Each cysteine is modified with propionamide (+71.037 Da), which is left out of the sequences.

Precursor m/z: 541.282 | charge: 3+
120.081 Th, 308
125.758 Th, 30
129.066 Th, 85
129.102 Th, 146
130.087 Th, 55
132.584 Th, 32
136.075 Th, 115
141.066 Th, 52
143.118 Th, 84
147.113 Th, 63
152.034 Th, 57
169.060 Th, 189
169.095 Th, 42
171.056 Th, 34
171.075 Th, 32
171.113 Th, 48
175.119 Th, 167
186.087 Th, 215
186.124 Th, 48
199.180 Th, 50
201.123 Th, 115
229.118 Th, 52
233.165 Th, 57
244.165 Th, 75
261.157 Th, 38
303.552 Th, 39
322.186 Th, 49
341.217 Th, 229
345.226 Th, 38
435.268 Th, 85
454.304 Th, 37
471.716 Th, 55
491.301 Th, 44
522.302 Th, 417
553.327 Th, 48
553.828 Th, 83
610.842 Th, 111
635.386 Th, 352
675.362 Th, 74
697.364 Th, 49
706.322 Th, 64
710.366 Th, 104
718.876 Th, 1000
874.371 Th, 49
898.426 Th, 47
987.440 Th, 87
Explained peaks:
| m/z | ion |
|---|---|
| 175.12 | y1 |
| 322.19 | y2 |
| 435.27 | y3 |
| 522.30 | y4 |
| 635.39 | y5 |
| 553.33 | y9^2+ |
| 610.84 | y10^2+ |
| 675.36 | y11^2+ |
| 718.88 | y12^2+ |
| 186.09 | b2 |
| 874.37 | b8 |
| 987.44 | b9 |
| 710.37 | y12-17^2+ |
| 169.06 | b2-17 |
| 201.12 | internal-SL |
| 120.08 | imm(F) |
Best match: GQSEDRNSLLSLFR (99%)
Calculated monoisotopic mass: 1620.8220 Da
Matched intensity: 64%
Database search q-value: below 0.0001
Source protein: SLC3A2 protein (SLC3A2, Q08DL0)
Location: 453-466
Organism: Bos taurus
Measured neutral mass: 1620.824 Da

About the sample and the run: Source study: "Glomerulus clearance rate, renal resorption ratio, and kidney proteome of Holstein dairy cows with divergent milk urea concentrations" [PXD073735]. The sample material stems from Bos taurus. Experimental condition: strain: German Holstein; material: kidney cortex and medulla; medium: total mixed ration, 15% crude protein. Cleavage enzyme: trypsin. Instrument | Q Exactive HF.